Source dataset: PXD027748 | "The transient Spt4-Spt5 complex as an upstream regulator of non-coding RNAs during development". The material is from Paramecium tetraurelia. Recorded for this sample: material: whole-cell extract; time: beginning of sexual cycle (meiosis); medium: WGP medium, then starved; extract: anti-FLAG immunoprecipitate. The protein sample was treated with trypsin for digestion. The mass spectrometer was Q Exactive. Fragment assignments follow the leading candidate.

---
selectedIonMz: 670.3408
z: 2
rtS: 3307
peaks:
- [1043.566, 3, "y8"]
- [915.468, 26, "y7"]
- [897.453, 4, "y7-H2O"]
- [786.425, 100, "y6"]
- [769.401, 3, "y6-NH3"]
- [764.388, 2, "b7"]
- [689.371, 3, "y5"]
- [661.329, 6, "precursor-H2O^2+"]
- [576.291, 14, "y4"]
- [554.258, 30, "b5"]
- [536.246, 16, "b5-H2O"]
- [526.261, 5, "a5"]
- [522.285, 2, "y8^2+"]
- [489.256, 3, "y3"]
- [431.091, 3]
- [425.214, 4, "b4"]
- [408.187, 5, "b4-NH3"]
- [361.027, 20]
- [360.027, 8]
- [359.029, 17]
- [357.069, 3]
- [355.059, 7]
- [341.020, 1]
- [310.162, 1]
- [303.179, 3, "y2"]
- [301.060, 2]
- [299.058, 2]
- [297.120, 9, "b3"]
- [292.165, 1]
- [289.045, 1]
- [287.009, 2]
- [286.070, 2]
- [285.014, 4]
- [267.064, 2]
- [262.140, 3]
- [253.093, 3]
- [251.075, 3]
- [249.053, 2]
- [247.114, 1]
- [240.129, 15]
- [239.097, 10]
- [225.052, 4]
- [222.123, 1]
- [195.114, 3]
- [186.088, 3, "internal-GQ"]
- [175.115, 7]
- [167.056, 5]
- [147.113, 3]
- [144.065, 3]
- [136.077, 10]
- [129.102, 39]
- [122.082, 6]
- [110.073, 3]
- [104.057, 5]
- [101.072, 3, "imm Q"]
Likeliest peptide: (-17.03)-QGQKEPISWQR
Match probability: 0.99
Mods: cyclisation to pyroglutamate on the N-terminus
Chemical formula: C59H90N18O18
Precursor error: -0.7 ppm
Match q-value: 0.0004
From protein: KOW domain-containing protein (GSPATT00023145001, A0E3V5)
Location: 231-241
Order not shown by the fragments: Q1-Q3, Q10-R11